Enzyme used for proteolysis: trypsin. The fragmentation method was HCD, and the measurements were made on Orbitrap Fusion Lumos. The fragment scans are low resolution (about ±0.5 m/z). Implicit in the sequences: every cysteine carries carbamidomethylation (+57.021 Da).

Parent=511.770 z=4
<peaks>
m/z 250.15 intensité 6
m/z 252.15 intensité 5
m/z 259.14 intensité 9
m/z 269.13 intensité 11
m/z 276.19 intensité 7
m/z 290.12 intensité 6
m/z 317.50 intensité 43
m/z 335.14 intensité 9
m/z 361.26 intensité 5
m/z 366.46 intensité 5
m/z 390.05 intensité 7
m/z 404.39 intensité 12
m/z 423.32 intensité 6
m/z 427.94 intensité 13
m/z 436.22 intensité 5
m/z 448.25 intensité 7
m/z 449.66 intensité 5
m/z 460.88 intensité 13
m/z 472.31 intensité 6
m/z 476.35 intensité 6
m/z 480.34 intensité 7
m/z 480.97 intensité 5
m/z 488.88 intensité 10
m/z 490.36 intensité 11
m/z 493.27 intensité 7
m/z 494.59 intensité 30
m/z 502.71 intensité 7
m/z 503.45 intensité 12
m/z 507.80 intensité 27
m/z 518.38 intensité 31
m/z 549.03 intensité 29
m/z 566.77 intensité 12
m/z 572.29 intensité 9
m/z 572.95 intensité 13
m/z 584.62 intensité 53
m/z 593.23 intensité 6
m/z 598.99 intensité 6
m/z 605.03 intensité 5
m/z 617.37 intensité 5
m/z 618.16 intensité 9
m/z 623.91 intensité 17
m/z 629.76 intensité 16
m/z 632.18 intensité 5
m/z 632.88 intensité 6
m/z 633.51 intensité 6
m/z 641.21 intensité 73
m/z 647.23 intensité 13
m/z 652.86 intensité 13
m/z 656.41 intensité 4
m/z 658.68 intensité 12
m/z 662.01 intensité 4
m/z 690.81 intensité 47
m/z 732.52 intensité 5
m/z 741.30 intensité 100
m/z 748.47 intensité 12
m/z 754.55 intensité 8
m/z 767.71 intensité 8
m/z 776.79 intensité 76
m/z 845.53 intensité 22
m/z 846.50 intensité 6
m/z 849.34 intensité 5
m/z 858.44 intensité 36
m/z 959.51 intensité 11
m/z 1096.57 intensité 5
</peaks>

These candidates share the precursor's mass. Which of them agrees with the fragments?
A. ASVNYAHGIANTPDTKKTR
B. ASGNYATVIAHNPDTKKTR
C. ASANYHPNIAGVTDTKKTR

Option B: ASGNYATVIAHNPDTKKTR. Matched b and y fragment ions: 14 for A, 29 for B and 16 for C.

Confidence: confident, 99%
Peak identities: 741.30: y13++, 776.79: y14++, 641.21: y11++, 584.62: y10++, 690.81: y12++, 317.50: y5++, 858.44: y15++, 518.38: y14+++, 494.59: y13+++, 549.03: y9++, 845.53: y7, 629.76: y17+++, 427.94: y11+++, 460.88: y12+++, 647.23: b7-H2O, 658.68: y18+++, 748.47: y6, 404.39: y3, 959.51: y8, 259.14: y2-NH3, 276.19: y2, 493.27: b5, 480.34: y8++, 423.32: y7++, 846.50: y7 13C, 633.51: y5, 1096.57: y9